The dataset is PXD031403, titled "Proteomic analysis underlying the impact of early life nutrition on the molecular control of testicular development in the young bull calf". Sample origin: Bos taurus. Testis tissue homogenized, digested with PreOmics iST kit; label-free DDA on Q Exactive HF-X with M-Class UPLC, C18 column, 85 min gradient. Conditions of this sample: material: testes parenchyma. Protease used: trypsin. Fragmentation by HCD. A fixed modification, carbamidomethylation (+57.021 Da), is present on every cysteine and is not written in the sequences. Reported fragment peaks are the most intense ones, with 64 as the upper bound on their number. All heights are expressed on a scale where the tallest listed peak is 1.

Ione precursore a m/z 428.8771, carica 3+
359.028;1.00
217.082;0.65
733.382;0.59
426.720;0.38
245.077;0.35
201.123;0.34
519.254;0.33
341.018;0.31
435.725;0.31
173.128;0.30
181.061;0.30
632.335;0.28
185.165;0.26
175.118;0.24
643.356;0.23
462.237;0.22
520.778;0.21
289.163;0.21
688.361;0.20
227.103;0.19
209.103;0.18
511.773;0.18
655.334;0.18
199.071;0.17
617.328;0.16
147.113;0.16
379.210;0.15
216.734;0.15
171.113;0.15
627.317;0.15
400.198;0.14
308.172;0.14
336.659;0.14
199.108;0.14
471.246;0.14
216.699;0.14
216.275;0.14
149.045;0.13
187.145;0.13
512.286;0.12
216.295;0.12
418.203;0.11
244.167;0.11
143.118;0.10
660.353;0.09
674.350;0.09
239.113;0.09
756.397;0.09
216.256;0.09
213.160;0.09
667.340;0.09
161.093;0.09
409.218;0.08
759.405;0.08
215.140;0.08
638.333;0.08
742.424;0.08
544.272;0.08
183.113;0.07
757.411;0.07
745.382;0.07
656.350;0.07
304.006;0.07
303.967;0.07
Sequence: DEVAHTLTENR (confidence 99%)
Calculated monoisotopic mass: 1283.6106 Da
Intensity explained: 38%
Source protein: RAC-alpha serine/threonine-protein kinase (AKT1, Q01314)
Position in protein: 190-200
Precursor neutral mass: 1283.609 Da
Labelled peaks: {"175.118": "y1", "289.163": "y2", "418.203": "y3", "519.254": "y4", "632.335": "y5", "733.382": "y6", "435.725": "y7(2+)", "471.246": "y8(2+)", "520.778": "y9(2+)", "245.077": "b2", "400.198": "y3-H2O", "426.720": "y7-H2O(2+)", "462.237": "y8-H2O(2+)", "511.773": "y9-H2O(2+)", "217.082": "a2", "308.172": "int VAH", "409.218": "int VAHT"}